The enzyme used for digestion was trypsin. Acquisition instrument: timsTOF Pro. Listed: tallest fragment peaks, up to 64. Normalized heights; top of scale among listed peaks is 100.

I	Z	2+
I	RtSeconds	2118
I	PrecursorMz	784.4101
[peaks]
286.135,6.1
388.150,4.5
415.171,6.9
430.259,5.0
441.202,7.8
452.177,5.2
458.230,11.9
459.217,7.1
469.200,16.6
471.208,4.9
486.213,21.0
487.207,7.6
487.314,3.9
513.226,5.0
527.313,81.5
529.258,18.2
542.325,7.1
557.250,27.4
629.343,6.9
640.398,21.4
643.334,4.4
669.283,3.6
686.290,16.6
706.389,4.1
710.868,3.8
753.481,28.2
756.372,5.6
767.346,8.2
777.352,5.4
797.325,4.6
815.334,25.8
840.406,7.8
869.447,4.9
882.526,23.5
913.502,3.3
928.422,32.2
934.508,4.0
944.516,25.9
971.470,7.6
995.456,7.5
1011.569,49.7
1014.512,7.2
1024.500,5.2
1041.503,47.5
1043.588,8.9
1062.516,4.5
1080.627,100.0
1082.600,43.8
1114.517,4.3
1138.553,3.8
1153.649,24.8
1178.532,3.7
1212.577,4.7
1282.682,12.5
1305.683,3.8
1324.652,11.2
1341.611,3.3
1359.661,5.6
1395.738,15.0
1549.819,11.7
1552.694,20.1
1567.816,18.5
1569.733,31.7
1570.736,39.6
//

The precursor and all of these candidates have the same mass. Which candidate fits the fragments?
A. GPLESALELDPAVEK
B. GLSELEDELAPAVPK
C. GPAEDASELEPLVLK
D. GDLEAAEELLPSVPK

Pick D, GDLEAAEELLPSVPK.

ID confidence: 99%
Peak labels: 430.26 y4, 527.31 y5, 640.40 y6, 753.48 y7, 882.53 y8, 1011.57 y9, 1082.60 y10, 1153.65 y11, 1282.68 y12, 1395.74 y13, 286.14 b3, 415.17 b4, 486.21 b5, 557.25 b6, 686.29 b7, 815.33 b8, 928.42 b9, 1041.50 b10, 1138.55 b11, 1324.65 b13, 797.33 b8-18, 529.26 a6, 1567.82 parent